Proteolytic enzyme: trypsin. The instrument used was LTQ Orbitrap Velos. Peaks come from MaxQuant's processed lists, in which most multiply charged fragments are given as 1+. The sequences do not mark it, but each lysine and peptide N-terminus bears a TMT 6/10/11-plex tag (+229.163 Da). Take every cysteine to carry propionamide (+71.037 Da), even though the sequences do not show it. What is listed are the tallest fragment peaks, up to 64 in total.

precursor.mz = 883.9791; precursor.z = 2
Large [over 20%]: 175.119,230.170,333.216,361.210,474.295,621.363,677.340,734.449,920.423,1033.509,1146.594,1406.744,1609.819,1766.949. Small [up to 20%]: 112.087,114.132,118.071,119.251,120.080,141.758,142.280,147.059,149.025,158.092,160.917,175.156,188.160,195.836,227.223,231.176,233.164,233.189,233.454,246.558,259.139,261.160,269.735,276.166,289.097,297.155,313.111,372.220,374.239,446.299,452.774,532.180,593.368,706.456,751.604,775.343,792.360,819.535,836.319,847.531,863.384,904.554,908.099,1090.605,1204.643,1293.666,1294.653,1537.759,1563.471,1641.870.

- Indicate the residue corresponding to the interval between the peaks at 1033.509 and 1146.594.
  Taking the difference yields 113.085, in agreement with leucine or isoleucine (L/I), residue mass 113.084.

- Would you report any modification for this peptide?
  Modifications to report: none.

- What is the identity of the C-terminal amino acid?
  R (arginine).

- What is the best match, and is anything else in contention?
  MLFLLGADGGCITR - firm

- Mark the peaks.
  677.34: y6, 230.17: whole tag, 361.21: b1, 621.36: b3, 474.30: b2, 734.45: b4, 920.42: y9, 333.22: a1, 1033.51: y10, 175.12: y1, 1766.95: precursor, 1406.74: y13, 1146.59: y11, 1293.67: y12, 847.53: b5, 593.37: a3, 259.14: y2-NH3, 446.30: a2, 904.55: b6, 706.46: a4, 261.16: int(LF), 1090.61: b8, 289.10: int(GGC), 276.17: y2, 775.34: y7-NH3, 233.16: int(LF-CO), 158.09: y1-NH3, 112.09: imm R-NH3, 120.08: imm F, 792.36: y7, 372.22: y3-NH3, 819.54: a5

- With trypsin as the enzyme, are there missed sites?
  No.

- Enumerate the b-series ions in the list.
  b1, b2, b3, b4, b5, b6 and b8.

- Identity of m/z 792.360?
  m/z 792.360 represents y7, namely the last 7 residues (DGGCITR), charge 1+.